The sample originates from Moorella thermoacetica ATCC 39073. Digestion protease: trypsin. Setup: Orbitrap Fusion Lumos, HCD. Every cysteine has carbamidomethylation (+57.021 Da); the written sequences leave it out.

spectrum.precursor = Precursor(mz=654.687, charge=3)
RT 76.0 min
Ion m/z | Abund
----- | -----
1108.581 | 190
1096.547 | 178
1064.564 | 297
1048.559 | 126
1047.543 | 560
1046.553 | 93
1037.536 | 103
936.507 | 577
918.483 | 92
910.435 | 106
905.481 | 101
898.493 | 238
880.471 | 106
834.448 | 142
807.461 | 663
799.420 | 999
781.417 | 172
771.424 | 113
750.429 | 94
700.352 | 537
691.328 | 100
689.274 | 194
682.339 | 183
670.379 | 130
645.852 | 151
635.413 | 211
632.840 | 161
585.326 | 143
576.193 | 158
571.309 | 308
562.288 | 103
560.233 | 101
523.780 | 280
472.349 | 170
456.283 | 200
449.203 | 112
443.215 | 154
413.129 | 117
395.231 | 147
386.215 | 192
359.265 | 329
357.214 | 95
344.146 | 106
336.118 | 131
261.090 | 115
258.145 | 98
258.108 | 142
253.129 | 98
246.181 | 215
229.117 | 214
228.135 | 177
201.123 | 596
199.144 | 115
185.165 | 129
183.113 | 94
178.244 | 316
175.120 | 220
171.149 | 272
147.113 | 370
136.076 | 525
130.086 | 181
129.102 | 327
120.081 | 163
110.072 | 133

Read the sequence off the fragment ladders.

Converting the precursor at m/z 654.687 (3+) to neutral mass gives 1961.039 Da.

y series, reading in from the C-terminus, initial value water plus a proton (19.018):
y1 147.113: +128.095 = K
y2 246.181: +99.068 = V
y3 359.265: +113.084 = L/I
y4 472.349: +113.084 = L/I
y5 635.413: +163.064 = Y
y7 807.461: +172.048 = tentatively D + G, order unknown
y8 936.507: +129.046 = E
y9 1064.564: +128.057 = Q
MH+ - last y ion: 897.48 = unidentified residues

b ions read from the N-terminal end; the starting point is a proton (1.007):
b2 229.117: +228.110 = tentatively D + L/I, or E + V, or M + P, order unknown
b3 357.214: +128.097 = K
b4 456.283: +99.069 = V
b5 585.326: +129.043 = E
b6 700.352: +115.026 = D
b7 799.420: +99.068 = V
b8 898.493: +99.073 = V

Sequence with mass gaps: [gap 228.110]KVEDVVQE[gap 172.048]YLLVK. Read L as L or I.

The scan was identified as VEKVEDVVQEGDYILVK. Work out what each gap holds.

The gap of 228.110 is VE, calculated 228.111.
The gap of 172.048 is GD, calculated 172.048.
The whole peptide comes to 1961.036 Da, against 1961.039 measured.

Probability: 99%
Peak annotations: 129.102 y_1-H2O; 130.086 y_1-NH3; 136.076 imm(Y); 147.113 y_1; 171.149 internal VV-CO; 199.144 internal VV; 201.123 a_2; 228.135 internal VQ; 229.117 b_2; 246.181 y_2; 258.108 internal QE; 258.145 internal EK; 336.118 internal GDY; 344.146 internal VED; 357.214 b_3; 359.265 y_3; 395.231 y_7-H2O²⁺; 443.215 internal VEDV; 449.203 internal GDYI; 456.283 b_4; 472.349 y_4; 523.780 y_9-H2O²⁺; 585.326 b_5; 635.413 y_5; 682.339 b_6-H2O; 700.352 b_6; 771.424 a_7; 781.417 b_7-H2O; 799.420 b_7; 807.461 y_7; 880.471 b_8-H2O; 898.493 b_8; 936.507 y_8; 1046.553 y_9-H2O; 1047.543 y_9-NH3; 1064.564 y_9